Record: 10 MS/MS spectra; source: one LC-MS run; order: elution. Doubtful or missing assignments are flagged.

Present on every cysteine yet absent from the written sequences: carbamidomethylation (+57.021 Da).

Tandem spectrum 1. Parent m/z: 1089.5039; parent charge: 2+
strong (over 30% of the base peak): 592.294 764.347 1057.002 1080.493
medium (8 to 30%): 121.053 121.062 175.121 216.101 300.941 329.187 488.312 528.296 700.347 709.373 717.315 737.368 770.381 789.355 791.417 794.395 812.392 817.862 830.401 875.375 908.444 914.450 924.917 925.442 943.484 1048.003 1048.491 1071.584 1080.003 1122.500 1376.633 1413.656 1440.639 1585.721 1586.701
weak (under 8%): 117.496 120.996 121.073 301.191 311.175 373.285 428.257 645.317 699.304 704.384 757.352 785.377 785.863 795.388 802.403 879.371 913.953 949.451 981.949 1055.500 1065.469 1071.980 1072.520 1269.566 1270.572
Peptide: NTLVDGHGNFGSVDGDGAAAM[+15.9949]R picked at isotope +1
Confidence in the match: firm
Theoretical neutral mass: 2175.9603 Da
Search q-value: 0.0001
Species: Carnobacterium maltaromaticum
Measured neutral mass: 2176.993 Da (M+1 peak)
Assigned peaks: y(1) 175.121 | b(2) 216.101 | a(3) 301.191 | b(3)-H2O 311.175 | b(3) 329.187 | b(4) 428.257 | y(6)-CH4SO 528.296 | y(6) 592.294 | y(8)-CH4SO 700.347 | a(7) 709.373 | b(7) 737.368 | y(16)-CH4SO^2+ 757.352 | y(8) 764.347 | y(17)-CH4SO^2+ 785.863 | y(16)^2+ 789.355 | b(8) 794.395 | y(17)^2+ 817.862 | y(18)^2+ 875.375 | y(9) 879.371 | b(9) 908.444 | y(10)-CH4SO 914.450 | y(19)^2+ 924.917 | b(10) 1055.500 | parent-CH4SO^2+ 1057.002 | y(11) 1065.469 | parent-H2O^2+ 1080.003 | parent-NH3^2+ 1080.493 | y(12) 1122.500 | y(13) 1269.566 | y(13) isotope 1270.572 | y(15)-CH4SO 1376.633 | b(14) 1413.656 | y(15) 1440.639 | b(16) 1585.721

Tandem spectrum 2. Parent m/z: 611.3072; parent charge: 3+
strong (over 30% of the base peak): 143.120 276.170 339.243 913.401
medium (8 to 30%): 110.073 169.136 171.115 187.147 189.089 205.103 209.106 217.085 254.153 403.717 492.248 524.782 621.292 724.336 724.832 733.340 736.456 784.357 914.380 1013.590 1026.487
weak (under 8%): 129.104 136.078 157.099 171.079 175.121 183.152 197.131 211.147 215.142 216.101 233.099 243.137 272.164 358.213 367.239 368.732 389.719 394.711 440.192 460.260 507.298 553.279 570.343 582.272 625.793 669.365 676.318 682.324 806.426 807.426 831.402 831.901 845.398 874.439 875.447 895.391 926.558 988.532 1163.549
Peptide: GIT[-18.0106]INTSHIEYETDTR
Confidence in the match: speculative
Other candidates: GITINT[-18.0106]SHIEYETDTR (speculative)
These differ only in where the modification sits.
Measured neutral mass: 1830.900 Da
Assigned peaks for the leading candidate: immonium H 110.073 | immonium Y 136.078 | a(2) 143.120 | internal IT[-18.0106]-CO 169.136 | internal TS-H2O 171.079 | b(2) 171.115 | y(1) 175.121 | internal TS 189.089 | internal IT[-18.0106] 197.131 | internal IE-CO 215.142 | internal NT 216.101 | internal TD 217.085 | internal IE 243.137 | b(3) 254.153 | y(2) 276.170 | a(4) 339.243 | b(4) 367.239 | b(8)-H2O^2+ 394.711 | b(8)^2+ 403.717 | internal NTSH 440.192 | b(9)^2+ 460.260 | y(4) 492.248 | b(10)^2+ 524.782 | y(9)^2+ 582.272 | y(5) 621.292 | y(10)^2+ 625.793 | b(7) 669.365 | y(11)^2+ 676.318 | y(12)-H2O^2+ 724.336 | y(12)-NH3^2+ 724.832 | y(12)^2+ 733.340 | y(6) 784.357 | b(8) 806.426 | y(14)^2+ 831.402 | y(14)^2+ isotope 831.901 | y(7)-H2O 895.391 | y(7) 913.401 | y(8) 1026.487 | y(9) 1163.549

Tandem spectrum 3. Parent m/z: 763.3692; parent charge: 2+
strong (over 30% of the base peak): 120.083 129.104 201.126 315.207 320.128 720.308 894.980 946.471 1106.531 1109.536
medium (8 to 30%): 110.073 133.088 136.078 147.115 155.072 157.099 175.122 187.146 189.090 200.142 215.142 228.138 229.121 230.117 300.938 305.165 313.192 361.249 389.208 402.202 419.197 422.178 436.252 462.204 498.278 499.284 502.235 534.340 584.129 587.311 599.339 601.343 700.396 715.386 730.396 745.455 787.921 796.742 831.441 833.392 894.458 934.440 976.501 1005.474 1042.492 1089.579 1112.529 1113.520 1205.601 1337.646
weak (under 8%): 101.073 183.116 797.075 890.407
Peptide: N[+0.9840]GFVTATLPSNCDK picked at isotope +1
Confidence in the match: good
Theoretical neutral mass: 1523.6926 Da
Species: Carnobacterium maltaromaticum
Measured neutral mass: 1524.724 Da (M+1 peak)
Assigned peaks: immonium F 120.083 | y(1)-H2O 129.104 | y(1) 147.115 | b(3) 320.128 | b(4) 419.197 | y(3) 422.178 | b(5)-H2O 502.235 | y(6) 720.308 | y(7) 833.392 | y(8) 934.440 | y(9) 1005.474 | y(10) 1106.531 | y(11) 1205.601

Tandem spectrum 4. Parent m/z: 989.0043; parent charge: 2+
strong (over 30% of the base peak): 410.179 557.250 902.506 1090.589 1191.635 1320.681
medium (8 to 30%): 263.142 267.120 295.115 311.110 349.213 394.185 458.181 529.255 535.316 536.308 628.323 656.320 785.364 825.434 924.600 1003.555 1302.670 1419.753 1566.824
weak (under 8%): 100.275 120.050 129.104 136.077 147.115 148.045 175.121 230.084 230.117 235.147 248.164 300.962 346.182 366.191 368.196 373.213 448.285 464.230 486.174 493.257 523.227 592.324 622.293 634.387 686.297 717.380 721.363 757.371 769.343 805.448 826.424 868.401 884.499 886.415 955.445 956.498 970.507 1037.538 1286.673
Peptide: VYM[+15.9949]FVETSTPGNVSVTTK picked at isotope +1
Confidence in the match: firm
Theoretical neutral mass: 1974.9608 Da
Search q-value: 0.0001
Species: Brochothrix thermosphacta
Measured neutral mass: 1975.994 Da (M+1 peak)
Assigned peaks: y(1)-H2O 129.104 | immonium Y 136.077 | y(1) 147.115 | a(2) 235.147 | y(2) 248.164 | b(2) 263.142 | internal M[+15.9949]F-CO 267.120 | internal M[+15.9949]F 295.115 | internal YM[+15.9949] 311.110 | b(3)-CH4SO 346.182 | y(3) 349.213 | internal PGNV 368.196 | internal M[+15.9949]FV 394.185 | b(3) 410.179 | y(4) 448.285 | internal YM[+15.9949]F 458.181 | internal M[+15.9949]FVE 523.227 | a(4) 529.255 | y(5) 535.316 | b(4) 557.250 | b(5)-CH4SO 592.324 | a(5) 628.323 | y(6) 634.387 | b(5) 656.320 | b(6)-CH4SO 721.363 | a(6) 757.371 | b(6) 785.364 | y(8) 805.448 | b(7)-H2O 868.401 | y(9)-H2O 884.499 | b(7) 886.415 | y(9) 902.506 | b(8)-H2O 955.445 | parent-CH4SO^2+ 956.498 | y(10) 1003.555 | y(11) 1090.589 | y(12) 1191.635 | y(13)-H2O 1302.670 | y(13) 1320.681 | y(14) 1419.753 | y(15) 1566.824

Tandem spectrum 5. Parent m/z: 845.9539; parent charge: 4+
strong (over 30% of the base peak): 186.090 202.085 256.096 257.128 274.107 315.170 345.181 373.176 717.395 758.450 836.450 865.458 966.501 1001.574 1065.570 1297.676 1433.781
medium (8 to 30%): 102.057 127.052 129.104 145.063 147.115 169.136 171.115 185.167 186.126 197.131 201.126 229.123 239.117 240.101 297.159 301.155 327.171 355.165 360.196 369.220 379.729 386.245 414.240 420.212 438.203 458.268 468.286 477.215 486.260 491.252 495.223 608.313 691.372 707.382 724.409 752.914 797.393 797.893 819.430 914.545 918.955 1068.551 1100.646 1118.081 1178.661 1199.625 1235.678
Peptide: GSEVISNVPVYVDVDHDKYYVSGVPQTVSVK picked at isotope +1
Confidence in the match: good
Other candidates: GSEVISN[+0.9840]VPVYVDVDHDKYYVSGVPQTVSVK (speculative)
The extra dalton could be deamidation or an isotope peak.
Theoretical neutral mass: 3378.6984 Da
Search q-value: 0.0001
Species: Carnobacterium maltaromaticum
Measured neutral mass: 3379.786 Da (M+1 peak)
Assigned peaks for the leading candidate: immonium E 102.057 | b(2)-H2O 127.052 | y(1)-H2O 129.104 | b(2) 145.063 | y(1) 147.115 | b(3)-H2O 256.096 | b(3) 274.107 | internal ISN-H2O 297.159 | internal SNV 301.155 | internal ISN 315.170 | internal PQT 327.171 | a(4) 345.181 | b(4)-H2O 355.165 | internal PVY 360.196 | b(4) 373.176 | y(7)^2+ 379.729 | internal VISN 414.240 | a(5) 458.268 | b(5) 486.260 | y(7) 758.450 | y(23)^3+ 865.458 | y(9) 914.545 | y(10) 1001.574 | y(19)^2+ 1068.551 | y(11) 1100.646 | y(20)^2+ 1118.081 | y(21)^2+ 1199.625 | y(23)^2+ 1297.676

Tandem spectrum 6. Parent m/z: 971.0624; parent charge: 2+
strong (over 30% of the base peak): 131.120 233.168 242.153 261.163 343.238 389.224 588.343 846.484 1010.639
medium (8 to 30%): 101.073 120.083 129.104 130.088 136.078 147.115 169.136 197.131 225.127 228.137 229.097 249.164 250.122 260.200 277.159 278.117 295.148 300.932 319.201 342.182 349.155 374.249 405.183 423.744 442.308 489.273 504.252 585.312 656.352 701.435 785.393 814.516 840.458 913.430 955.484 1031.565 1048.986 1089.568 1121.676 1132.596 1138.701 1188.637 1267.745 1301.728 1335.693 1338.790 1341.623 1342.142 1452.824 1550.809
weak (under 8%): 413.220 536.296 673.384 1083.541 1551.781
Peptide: LFLNNAEQPVLIVNDLK picked at isotope +1
Confidence in the match: firm
Theoretical neutral mass: 1939.0779 Da
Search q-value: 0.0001
Species: Carnobacterium maltaromaticum
Measured neutral mass: 1940.110 Da (M+1 peak)
Assigned peaks: immonium Q 101.073 | immonium F 120.083 | y(1)-H2O 129.104 | y(1)-NH3 130.088 | y(1) 147.115 | a(2) 233.168 | y(2) 260.200 | b(2) 261.163 | internal LNN 342.182 | b(3) 374.249 | internal LNNA 413.220 | y(4) 489.273 | b(5)-NH3 585.312 | y(5) 588.343 | b(6)-NH3 656.352 | y(6) 701.435 | b(7)-NH3 785.393 | y(7) 814.516 | y(9) 1010.639 | y(10)-NH3 1121.676 | y(10) 1138.701 | y(11) 1267.745 | y(12) 1338.790 | y(13) 1452.824

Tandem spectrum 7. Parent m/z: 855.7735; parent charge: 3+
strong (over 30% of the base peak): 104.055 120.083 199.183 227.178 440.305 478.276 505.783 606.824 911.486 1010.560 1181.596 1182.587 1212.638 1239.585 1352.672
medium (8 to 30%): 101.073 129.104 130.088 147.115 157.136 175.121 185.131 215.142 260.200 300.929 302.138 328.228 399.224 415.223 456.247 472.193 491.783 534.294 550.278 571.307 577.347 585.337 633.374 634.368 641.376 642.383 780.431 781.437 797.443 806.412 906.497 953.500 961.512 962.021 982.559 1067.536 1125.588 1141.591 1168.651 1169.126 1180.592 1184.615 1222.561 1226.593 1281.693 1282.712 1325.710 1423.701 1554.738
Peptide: RLGIPMENVMAIGDNFNDVSMLK picked at isotope +1
Confidence in the match: firm
Theoretical neutral mass: 2563.2597 Da
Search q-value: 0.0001
Species: Carnobacterium maltaromaticum
Measured neutral mass: 2564.299 Da (M+1 peak)
Assigned peaks: immonium M 104.055 | immonium F 120.083 | y(1)-H2O 129.104 | y(1)-NH3 130.088 | y(1) 147.115 | internal AI-CO 157.136 | internal AI 185.131 | y(2) 260.200 | internal DVS 302.138 | b(7)^2+ 399.224 | b(4) 440.305 | b(8)^2+ 456.247 | internal PMEN 472.193 | y(4) 478.276 | b(9)^2+ 505.783 | b(10)^2+ 571.307 | y(5) 577.347 | b(11)^2+ 606.824 | b(7)-NH3 780.431 | b(7)-NH3 isotope 781.437 | b(7) 797.443 | y(7) 806.412 | b(8) 911.486 | y(8) 953.500 | a(9) 982.559 | b(9) 1010.560 | y(9) 1067.536 | b(10) 1141.591 | b(11) 1212.638 | y(11)-NH3 1222.561 | y(11) 1239.585 | b(12) 1325.710 | y(12) 1352.672 | y(13) 1423.701 | y(14) 1554.738

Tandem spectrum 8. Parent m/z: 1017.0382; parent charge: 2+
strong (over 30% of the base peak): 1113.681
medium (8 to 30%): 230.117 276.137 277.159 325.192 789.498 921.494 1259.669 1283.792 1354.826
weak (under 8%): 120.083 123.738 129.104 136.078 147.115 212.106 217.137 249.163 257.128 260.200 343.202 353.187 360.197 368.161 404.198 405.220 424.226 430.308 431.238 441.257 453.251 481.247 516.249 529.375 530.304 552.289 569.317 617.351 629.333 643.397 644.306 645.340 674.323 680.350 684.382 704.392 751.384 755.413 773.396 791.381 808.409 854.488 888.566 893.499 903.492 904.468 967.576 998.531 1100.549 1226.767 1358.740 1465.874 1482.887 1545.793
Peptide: TQLMEAVPMEVVSIDLEK picked at isotope +1
Confidence in the match: good
Theoretical neutral mass: 2031.0268 Da
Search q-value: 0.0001
Species: Carnobacterium maltaromaticum
Measured neutral mass: 2032.062 Da (M+1 peak)
Assigned peaks: y(1)-H2O 129.104 | y(1) 147.115 | b(2)-H2O 212.106 | b(2) 230.117 | b(3)-H2O 325.192 | b(3) 343.202 | b(6) 674.323 | y(6) 704.392 | b(7) 773.396 | y(11) 1259.669 | y(12) 1358.740

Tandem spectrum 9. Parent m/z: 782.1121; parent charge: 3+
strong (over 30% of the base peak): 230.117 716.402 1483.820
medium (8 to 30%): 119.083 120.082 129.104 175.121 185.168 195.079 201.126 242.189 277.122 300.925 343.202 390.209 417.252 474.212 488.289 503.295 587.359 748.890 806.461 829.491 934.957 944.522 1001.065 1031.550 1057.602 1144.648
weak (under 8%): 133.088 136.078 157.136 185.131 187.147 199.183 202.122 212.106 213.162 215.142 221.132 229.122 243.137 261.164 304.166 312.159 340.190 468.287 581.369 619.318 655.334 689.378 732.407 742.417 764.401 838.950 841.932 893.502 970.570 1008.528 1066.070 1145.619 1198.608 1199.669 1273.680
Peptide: TQIFELKPLEISDIEVAIER picked at isotope +1
Confidence in the match: firm
Theoretical neutral mass: 2342.2733 Da
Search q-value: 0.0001
Species: Carnobacterium maltaromaticum
Measured neutral mass: 2343.314 Da (M+1 peak)
Assigned peaks: immonium F 120.082 | internal AI-CO 157.136 | y(1) 175.121 | internal AI 185.131 | internal IS 201.126 | a(2) 202.122 | b(2)-H2O 212.106 | internal EL-CO 215.142 | internal DI 229.122 | b(2) 230.117 | internal LK 242.189 | internal EL 243.137 | internal IF 261.164 | internal FE 277.122 | y(2) 304.166 | internal PLE 340.190 | b(3) 343.202 | internal IFE 390.209 | y(3) 417.252 | internal ELKP 468.287 | y(4) 488.289 | internal IFEL 503.295 | y(5) 587.359 | b(5) 619.318 | internal PLEISD 655.334 | y(6) 716.402 | b(6) 732.407 | y(13)^2+ 742.417 | y(14)^2+ 806.461 | y(7) 829.491 | y(8) 944.522 | y(17)^2+ 1001.065 | y(9) 1031.550 | y(18)^2+ 1057.602 | y(10) 1144.648 | y(11) 1273.680 | y(13) 1483.820

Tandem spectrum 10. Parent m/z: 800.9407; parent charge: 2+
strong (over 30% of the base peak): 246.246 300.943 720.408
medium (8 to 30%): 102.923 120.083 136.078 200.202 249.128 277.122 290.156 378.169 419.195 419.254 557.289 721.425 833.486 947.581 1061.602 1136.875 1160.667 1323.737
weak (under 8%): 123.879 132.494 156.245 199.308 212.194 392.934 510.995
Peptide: EFYVDLLGFEVIR picked at isotope +1
Confidence in the match: good
Theoretical neutral mass: 1598.8344 Da
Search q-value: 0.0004
Species: Carnobacterium maltaromaticum
Measured neutral mass: 1599.867 Da (M+1 peak)
Assigned peaks: immonium F 120.083 | immonium Y 136.078 | a(2) 249.128 | b(2) 277.122 | internal YVD 378.169 | y(6) 720.408 | y(7) 833.486 | y(9) 1061.602 | y(10) 1160.667 | y(11) 1323.737

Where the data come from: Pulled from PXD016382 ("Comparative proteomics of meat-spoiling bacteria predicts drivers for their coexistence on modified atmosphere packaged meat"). The sample: material: bacterial cells; medium: meat simulation medium; time: exponential growth phase. The proteins had been digested by trypsin. How were the spectra acquired? On Q Exactive HF-X, using HCD.